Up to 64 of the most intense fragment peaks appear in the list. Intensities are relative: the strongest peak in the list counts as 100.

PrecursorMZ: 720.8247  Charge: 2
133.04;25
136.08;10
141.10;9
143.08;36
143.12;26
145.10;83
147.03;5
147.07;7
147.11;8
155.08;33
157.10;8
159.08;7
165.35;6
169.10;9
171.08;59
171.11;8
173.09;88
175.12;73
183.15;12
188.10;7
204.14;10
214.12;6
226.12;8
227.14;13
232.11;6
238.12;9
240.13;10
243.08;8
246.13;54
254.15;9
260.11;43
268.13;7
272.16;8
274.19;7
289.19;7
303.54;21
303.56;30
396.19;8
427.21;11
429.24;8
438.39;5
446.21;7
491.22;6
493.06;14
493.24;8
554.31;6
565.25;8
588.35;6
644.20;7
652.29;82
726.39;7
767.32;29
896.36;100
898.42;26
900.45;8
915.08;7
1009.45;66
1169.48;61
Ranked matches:
  TAVC(+57.02)IEN(+0.98)SC(+57.02)MVR [good, 90%]
Formula: C56H97N17O21S3
Error: +9.8 ppm
Explained intensity: 59%
Cleavages seen: 8 of 11
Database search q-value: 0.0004
From protein: Periostin (POSTN, F6Y0G5)
Position in protein: 464-475
Protein's organism: Equus caballus
Order not shown by the fragments: T1-A2, S8-M10
Marked peaks:
133.04 immonium C(cam)
143.12 int. AV-CO
145.10 a2
155.08 b2-H2O
171.11 int. AV
173.09 b2
175.12 y1
232.11 int. VC(+57.02)-CO
254.15 b3-H2O
260.11 int. VC(+57.02)
272.16 b3
274.19 y2
652.29 y5
767.32 y6
896.36 y7
1009.45 y8
1169.48 y9

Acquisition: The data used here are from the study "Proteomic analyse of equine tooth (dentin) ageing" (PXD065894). The specimen is from Equus caballus. Recorded for this sample: material: dentin. Digest: trypsin. Instrument used: Q Exactive HF.